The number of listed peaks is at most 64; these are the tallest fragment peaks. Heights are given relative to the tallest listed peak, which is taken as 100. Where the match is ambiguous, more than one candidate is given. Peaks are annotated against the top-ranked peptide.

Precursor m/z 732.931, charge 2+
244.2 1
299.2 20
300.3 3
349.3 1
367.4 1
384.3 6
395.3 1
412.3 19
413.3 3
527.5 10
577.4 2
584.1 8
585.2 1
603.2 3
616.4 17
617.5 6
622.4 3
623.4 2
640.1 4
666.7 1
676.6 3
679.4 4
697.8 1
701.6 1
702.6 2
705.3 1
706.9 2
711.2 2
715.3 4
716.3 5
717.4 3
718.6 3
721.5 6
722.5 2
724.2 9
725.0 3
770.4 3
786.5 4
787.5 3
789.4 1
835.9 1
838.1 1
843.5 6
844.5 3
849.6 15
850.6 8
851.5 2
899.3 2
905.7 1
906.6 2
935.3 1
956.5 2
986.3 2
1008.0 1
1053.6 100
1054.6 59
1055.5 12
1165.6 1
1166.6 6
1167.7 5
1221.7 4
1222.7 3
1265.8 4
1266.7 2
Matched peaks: 244.2 y2; 616.4 y5; 786.5 y7; 843.5 y8; 1053.6 y10; 527.5 y10^2; 1166.6 y11; 584.1 y11^2; 1265.8 y12; 299.2 b3; 412.3 b4; 622.4 b6; 679.4 b7; 849.6 b9; 1221.7 b12; 718.6 b8-H2O; 384.3 a4; 724.2 prec-H2O^2; 413.3 b4+i; 617.5 y5+i; 787.5 y7+i; 844.5 y8+i; 850.6 b9+i; 1054.6 y10+i; 1167.7 y11+i; 1222.7 b12+i; 1266.7 y12+i
First choice: AQVIPLGGIPQFPK
Confidence: 0.99
Modifications: none; Chemical formula: C70H113N17O17; Calculated monoisotopic mass: 1463.8500 Da; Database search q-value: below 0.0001; Observed mass: 1463.847 Da; Residues whose order the peaks leave open: A1-Q2, P5-L6, G8-I9, P10-F12, P13-K14

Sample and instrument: The sample originates from Magallana gigas. Sample conditions: material: gill mitochondria; extract: phosphoprotein-enriched mitochondrial proteins. Protein digestion was performed with trypsin. Fragment tolerance: 0.5 m/z.